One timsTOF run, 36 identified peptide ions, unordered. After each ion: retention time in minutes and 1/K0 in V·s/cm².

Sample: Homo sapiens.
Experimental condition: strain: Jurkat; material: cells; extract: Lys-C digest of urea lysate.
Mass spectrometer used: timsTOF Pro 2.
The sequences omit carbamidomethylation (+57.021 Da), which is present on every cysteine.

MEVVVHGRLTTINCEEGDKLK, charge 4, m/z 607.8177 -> 1/K0 0.897, RT 25.3 min
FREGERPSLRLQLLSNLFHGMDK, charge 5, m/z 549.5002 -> 1/K0 0.882, RT 38.9 min
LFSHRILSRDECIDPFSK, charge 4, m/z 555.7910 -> 1/K0 0.873, RT 29.7 min
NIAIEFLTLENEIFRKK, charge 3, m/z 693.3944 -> 1/K0 0.890, RT 48.7 min
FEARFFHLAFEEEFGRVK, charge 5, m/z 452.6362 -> 1/K0 0.782, RT 38.7 min
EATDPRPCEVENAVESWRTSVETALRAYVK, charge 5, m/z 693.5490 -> 1/K0 0.956, RT 48.2 min
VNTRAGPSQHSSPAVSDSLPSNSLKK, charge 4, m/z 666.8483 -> 1/K0 0.974, RT 20.2 min
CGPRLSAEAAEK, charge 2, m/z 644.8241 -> 1/K0 0.935, RT 17.5 min
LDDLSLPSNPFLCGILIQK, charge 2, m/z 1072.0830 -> 1/K0 1.226, RT 50.8 min
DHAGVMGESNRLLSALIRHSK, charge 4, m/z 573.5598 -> 1/K0 0.861, RT 34.6 min
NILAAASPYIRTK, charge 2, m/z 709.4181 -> 1/K0 1.046, RT 31.2 min
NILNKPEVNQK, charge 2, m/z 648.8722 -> 1/K0 0.965, RT 19.2 min
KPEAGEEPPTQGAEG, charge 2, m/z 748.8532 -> 1/K0 0.961, RT 16.5 min
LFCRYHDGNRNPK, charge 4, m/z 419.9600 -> 1/K0 0.728, RT 14.2 min
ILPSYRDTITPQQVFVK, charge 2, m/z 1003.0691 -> 1/K0 1.208, RT 34.3 min
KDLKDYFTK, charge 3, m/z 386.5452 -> 1/K0 0.718, RT 25.2 min
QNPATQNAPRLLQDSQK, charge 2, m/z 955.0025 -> 1/K0 1.207, RT 23.5 min
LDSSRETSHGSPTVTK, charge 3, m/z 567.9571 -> 1/K0 0.815, RT 13.8 min
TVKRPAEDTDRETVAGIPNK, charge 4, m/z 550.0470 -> 1/K0 0.878, RT 18.4 min
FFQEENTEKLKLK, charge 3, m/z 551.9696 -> 1/K0 0.840, RT 25.1 min
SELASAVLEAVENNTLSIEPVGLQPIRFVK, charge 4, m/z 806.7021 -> 1/K0 1.039, RT 53.2 min
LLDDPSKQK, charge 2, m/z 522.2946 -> 1/K0 0.893, RT 16.3 min
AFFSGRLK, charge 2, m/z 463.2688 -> 1/K0 0.838, RT 25.0 min
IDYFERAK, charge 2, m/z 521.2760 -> 1/K0 0.873, RT 22.4 min
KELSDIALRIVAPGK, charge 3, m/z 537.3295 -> 1/K0 0.859, RT 32.3 min
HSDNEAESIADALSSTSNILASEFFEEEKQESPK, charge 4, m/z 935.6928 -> 1/K0 1.156, RT 51.7 min
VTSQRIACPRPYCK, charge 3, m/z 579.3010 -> 1/K0 0.878, RT 17.5 min
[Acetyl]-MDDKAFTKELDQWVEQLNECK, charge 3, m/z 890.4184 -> 1/K0 0.978, RT 50.0 min
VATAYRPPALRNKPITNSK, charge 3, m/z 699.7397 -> 1/K0 0.923, RT 20.3 min
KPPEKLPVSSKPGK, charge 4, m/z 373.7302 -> 1/K0 0.736, RT 14.8 min
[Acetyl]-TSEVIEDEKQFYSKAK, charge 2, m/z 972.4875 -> 1/K0 1.216, RT 31.4 min
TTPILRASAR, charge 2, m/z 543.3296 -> 1/K0 0.911, RT 19.0 min
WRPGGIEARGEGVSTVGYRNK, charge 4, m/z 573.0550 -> 1/K0 0.899, RT 22.9 min
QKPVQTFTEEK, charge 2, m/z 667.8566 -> 1/K0 0.960, RT 17.8 min
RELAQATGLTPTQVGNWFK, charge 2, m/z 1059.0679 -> 1/K0 1.214, RT 37.4 min
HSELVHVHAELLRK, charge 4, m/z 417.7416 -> 1/K0 0.746, RT 21.1 min